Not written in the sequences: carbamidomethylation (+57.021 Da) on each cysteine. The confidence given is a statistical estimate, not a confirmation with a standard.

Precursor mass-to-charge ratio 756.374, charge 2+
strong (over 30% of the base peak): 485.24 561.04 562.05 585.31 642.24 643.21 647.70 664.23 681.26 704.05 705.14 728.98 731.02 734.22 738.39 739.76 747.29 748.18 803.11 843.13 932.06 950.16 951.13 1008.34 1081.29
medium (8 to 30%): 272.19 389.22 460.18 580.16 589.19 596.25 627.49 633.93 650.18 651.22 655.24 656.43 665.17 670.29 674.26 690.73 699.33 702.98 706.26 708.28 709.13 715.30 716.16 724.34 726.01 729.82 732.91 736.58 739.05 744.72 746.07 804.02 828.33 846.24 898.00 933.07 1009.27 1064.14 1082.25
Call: LATYMEVDEATLR
Match confidence: near certain
Runners-up: n/a
Modified residues: none
Formula: C65H106N16O23S
Calculated mass: 1510.7337 Da
Share of listed intensity explained: 19%
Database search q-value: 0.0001
Neutral mass: 1510.733 Da
Order not shown by the fragments: L1-A2, T3-M5, T11-R13
Ion assignments:
* 389.22 = y3 +TLR
* 460.18 = y4 +A
* 589.19 = y5 +E
* 704.05 = y6 +D
* 803.11 = y7 +V
* 932.06 = y8 +E
* 664.23 = y11^2 +TYM
* 580.16 = b5
* 709.13 = b6 +E
* 747.29 = prec-H2O^2
* 933.07 = y8+i

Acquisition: Proteins were subjected to digestion with trypsin. MS2 fragmentation method: CID. Fragments were measured at unit resolution, so match them within 0.5 m/z.